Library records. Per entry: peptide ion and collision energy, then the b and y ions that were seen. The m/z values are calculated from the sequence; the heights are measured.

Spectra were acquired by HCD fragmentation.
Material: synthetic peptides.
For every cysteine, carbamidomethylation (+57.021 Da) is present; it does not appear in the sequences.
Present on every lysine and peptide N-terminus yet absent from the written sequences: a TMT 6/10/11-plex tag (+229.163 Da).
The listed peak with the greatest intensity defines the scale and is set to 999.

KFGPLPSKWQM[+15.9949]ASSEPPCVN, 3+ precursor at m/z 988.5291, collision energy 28
133.061|30 <y1>
232.129|50 <y2>
489.213|100 <y4>
501.331|60 <b5^2>
586.265|999 <y5>
587.428|30 <b1>
715.308|10 <y6>
734.497|20 <b2>
772.002|30 <b8^2>
865.042|30 <b9^2>
929.071|40 <b10^2>
1001.655|30 <b5>
1002.589|30 <b11^2>
1038.108|40 <b12^2>
1081.624|50 <b13^2>
1125.140|70 <b14^2>
1189.661|719 <b15^2>
1238.187|30 <b16^2>
1366.729|20 <b18^2>

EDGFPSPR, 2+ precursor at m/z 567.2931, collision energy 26
175.119|100 <y1>
272.172|90 <y2>
359.213|130 <b1>
456.257|120 <y4>
474.240|999 <b2>
531.261|80 <b3>
603.325|50 <y5>
660.346|979 <y6>
678.330|420 <b4>
775.382|160 <b5>
862.414|420 <b6>
959.467|40 <b7>

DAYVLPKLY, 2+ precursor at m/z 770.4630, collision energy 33
345.197|280 <b1>
416.234|240 <b2>
579.298|400 <b3>
623.384|440 <b7^2>
652.423|50 <y3>
678.366|609 <b4>
679.926|519 <b8^2>
749.476|999 <y4>
791.450|679 <b5>
862.560|310 <y5>
961.628|150 <y6>
1124.692|80 <y7>
1195.729|120 <y8>

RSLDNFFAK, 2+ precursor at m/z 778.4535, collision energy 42
351.211|40 <b4^2>
376.276|549 <y1>
386.271|270 <b1>
408.232|50 <b5^2>
447.313|340 <y2>
473.303|70 <b2>
481.766|30 <b6^2>
586.387|130 <b3>
594.381|190 <y3>
701.414|999 <b4>
741.450|110 <y4>
815.457|90 <b5>
855.493|230 <y5>
962.526|30 <b6>
970.520|50 <y6>
1083.604|50 <y7>
1109.594|40 <b7>
1170.636|60 <y8>
1180.631|50 <b8>

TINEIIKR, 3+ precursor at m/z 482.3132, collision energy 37
175.119|759 <y1>
266.692|40 <y2^2>
331.218|180 <b1>
379.776|460 <y4^2>
444.302|290 <b2>
501.319|80 <y6^2>
557.861|200 <y7^2>
558.345|509 <b3>
635.910|370 <b7^2>
687.387|999 <b4>
800.472|290 <b5>
913.556|170 <b6>
1001.630|90 <y6>

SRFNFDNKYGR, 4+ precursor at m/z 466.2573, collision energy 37
175.119|416 <y1>
232.140|180 <y2>
237.155|194 <b2^2>
317.202|97 <b1>
367.711|153 <b4^2>
376.734|153 <y4^2>
395.204|319 <y3>
433.756|860 <y5^2>
441.245|55 <b5^2>
473.303|69 <b2>
489.942|264 <b8^3>
491.269|513 <y6^2>
498.759|999 <b6^2>
515.942|42 <y10^3>
544.296|83 <b9^3>
555.780|236 <b7^2>
563.303|569 <b10^3>
564.804|416 <y7^2>
621.825|208 <y8^2>
695.359|264 <y9^2>
881.483|28 <b5>
996.510|83 <b6>
1110.553|42 <b7>
1128.600|69 <y7>

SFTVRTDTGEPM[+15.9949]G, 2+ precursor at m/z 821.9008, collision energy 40
223.075|270 <y2>
317.202|370 <b1>
320.127|450 <y3>
461.271|40 <b6^2>
464.271|260 <b2>
518.785|999 <b7^2>
565.318|539 <b3>
569.309|60 <b8^2>
597.819|200 <b9^2>
662.341|450 <b10^2>
664.387|370 <b4>
710.867|160 <b11^2>
1036.562|120 <b7>
1194.632|60 <b9>
1323.674|120 <b10>

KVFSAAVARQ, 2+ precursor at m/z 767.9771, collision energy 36
147.076|170 <y1>
303.178|50 <y2>
374.215|80 <y3>
473.283|50 <y4>
496.321|270 <b5^2>
531.839|999 <b6^2>
544.320|30 <y5>
581.373|679 <b7^2>
587.428|400 <b1>
615.357|70 <y6>
616.892|260 <b8^2>
694.943|679 <b9^2>
702.389|50 <y7>
833.565|100 <b3>
849.458|210 <y8>
920.597|60 <b4>
948.526|300 <y9>
991.634|120 <b5>
1062.671|230 <b6>
1161.740|150 <b7>
1232.777|160 <b8>

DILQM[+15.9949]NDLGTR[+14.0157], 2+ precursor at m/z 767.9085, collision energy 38
189.135|490 <y1>
290.182|30 <y2>
345.197|939 <b1>
347.204|70 <y3>
458.281|579 <b2>
460.288|999 <y4>
571.365|579 <b3>
575.315|100 <y5>
689.358|120 <y6>
699.424|440 <b4>
836.393|20 <y7>
846.459|20 <b5>
960.502|10 <b6>
1075.529|60 <b7>
1077.536|20 <y9>
1190.620|20 <y10>
1245.635|20 <b9>

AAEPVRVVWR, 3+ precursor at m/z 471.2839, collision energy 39
175.119|440 <y1>
301.207|140 <b1>
358.222|20 <y5^2>
361.198|110 <y2>
372.244|350 <b2>
427.258|180 <b6^2>
456.282|490 <y7^2>
460.267|160 <y3>
476.793|90 <b7^2>
501.287|999 <b3>
526.327|140 <b8^2>
556.322|70 <y9^2>
559.335|210 <y4>
598.340|50 <b4>
619.366|90 <b9^2>
697.408|50 <b5>
715.436|20 <y5>

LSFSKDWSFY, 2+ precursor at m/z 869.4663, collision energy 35
182.081|10 <y1>
329.150|30 <y2>
343.254|220 <b1>
430.286|130 <b2>
511.326|70 <b5^2>
568.839|999 <b6^2>
577.355|60 <b3>
661.879|170 <b7^2>
664.387|40 <b4>
705.395|300 <b8^2>
778.929|100 <b9^2>
1074.546|20 <y6>
1136.672|30 <b6>
1161.578|30 <y7>
1308.646|20 <y8>
1395.678|50 <y9>

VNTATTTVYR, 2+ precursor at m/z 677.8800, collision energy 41
175.119|999 <y1>
329.239|360 <b1>
338.182|160 <y2>
437.251|90 <y3>
443.282|250 <b2>
538.298|100 <y4>
544.329|370 <b3>
615.366|430 <b4>
639.346|80 <y5>
716.414|310 <b5>
740.394|90 <y6>
811.431|150 <y7>
817.462|220 <b6>
912.479|100 <y8>
918.509|250 <b7>
1017.578|40 <b8>
1026.521|330 <y9>

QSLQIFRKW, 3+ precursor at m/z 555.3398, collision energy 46
120.081|310 <Imm-F>
205.097|10 <y1>
358.229|500 <b1>
433.266|20 <y4^2>
445.261|999 <b2>
489.808|10 <y5^2>
551.832|40 <b7^2>
553.837|30 <y6^2>
558.345|689 <b3>
562.355|360 <y2>
610.379|10 <y7^2>
653.895|70 <y8^2>
686.403|799 <b4>
799.488|140 <b5>
865.525|40 <y4>
946.556|90 <b6>
978.609|30 <y5>
1102.657|30 <b7>
1106.667|30 <y6>
1219.751|20 <y7>
1306.783|60 <y8>